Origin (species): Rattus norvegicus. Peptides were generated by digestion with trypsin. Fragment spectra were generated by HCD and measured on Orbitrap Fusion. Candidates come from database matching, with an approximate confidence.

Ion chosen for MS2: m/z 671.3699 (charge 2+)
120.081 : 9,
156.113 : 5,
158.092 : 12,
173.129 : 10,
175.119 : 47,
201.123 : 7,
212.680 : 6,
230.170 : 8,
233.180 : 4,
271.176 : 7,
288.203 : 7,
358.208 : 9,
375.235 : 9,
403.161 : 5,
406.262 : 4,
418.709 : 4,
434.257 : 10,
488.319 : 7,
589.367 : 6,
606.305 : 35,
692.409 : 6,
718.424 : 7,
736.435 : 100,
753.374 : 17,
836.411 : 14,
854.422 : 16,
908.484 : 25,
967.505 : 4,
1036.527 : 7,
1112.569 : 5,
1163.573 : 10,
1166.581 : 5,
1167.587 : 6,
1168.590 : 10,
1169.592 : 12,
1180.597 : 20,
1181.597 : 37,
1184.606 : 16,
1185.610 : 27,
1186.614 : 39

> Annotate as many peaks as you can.
  120.08 immonium F
  158.09 y1-17
  173.13 internal LS-28
  175.12 y1
  201.12 internal LS
  271.18 y2-17
  288.20 y2
  358.21 y3-17
  375.24 y3
  406.26 a1
  434.26 b1
  488.32 y4
  589.37 y5
  606.31 b3
  718.42 y6-18
  736.44 y6
  753.37 b4
  836.41 b5-18
  854.42 b5
  908.48 y8
  967.51 b6
  1036.53 b7-18

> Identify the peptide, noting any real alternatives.
[TMTpro]-EGDFTLSLR 0.99

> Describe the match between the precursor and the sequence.
The calculated value is m/z 671.3703, and the resulting error is -0.6 ppm.

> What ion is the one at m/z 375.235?
The peak at m/z 375.235 is assigned to y3, which represents the last 3 residues (SLR), charge 1+.

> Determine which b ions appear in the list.
b1, b3, b4, b5 and b6.

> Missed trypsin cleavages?
It has none.